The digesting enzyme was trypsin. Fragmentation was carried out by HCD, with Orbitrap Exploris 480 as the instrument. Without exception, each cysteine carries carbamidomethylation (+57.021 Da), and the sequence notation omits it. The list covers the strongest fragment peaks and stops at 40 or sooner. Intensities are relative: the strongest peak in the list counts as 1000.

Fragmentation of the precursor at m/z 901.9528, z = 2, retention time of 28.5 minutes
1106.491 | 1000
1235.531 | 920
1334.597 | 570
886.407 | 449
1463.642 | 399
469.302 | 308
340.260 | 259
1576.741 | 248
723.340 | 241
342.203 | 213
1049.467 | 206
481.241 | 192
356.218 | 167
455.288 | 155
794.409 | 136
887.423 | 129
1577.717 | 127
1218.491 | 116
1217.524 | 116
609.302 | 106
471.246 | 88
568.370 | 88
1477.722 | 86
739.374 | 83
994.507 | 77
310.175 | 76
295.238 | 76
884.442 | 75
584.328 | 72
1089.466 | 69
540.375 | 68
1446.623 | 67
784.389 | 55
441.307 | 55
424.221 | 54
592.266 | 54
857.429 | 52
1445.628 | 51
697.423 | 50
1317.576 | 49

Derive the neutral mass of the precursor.
1801.891 Da, from (m/z − 1.00728) × 2.

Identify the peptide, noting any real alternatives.
LLLEVEGYYNQGNYK 99%

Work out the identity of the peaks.
| m/z | ion |
|---|---|
| 310.175 | y2 |
| 340.260 | b3 |
| 342.203 | internal LEV |
| 356.218 | internal LLE |
| 424.221 | y3 |
| 441.307 | a4 |
| 455.288 | internal LLEV |
| 469.302 | b4 |
| 471.246 | internal LEVE |
| 481.241 | y4 |
| 540.375 | a5 |
| 568.370 | b5 |
| 592.266 | y5-NH3 |
| 609.302 | y5 |
| 697.423 | b6 |
| 723.340 | y6 |
| 886.407 | y7 |
| 1049.467 | y8 |
| 1089.466 | y9-NH3 |
| 1106.491 | y9 |
| 1217.524 | y10-H2O |
| 1218.491 | y10-NH3 |
| 1235.531 | y10 |
| 1317.576 | y11-NH3 |
| 1334.597 | y11 |
| 1445.628 | y12-H2O |
| 1446.623 | y12-NH3 |
| 1463.642 | y12 |
| 1576.741 | y13 |

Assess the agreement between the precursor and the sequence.
The theoretical m/z is 901.9516, which gives an error of +1.3 ppm.

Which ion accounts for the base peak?
The signal at m/z 1106.491 is annotated y9: the last 9 residues (GYYNQGNYK), charge 1+.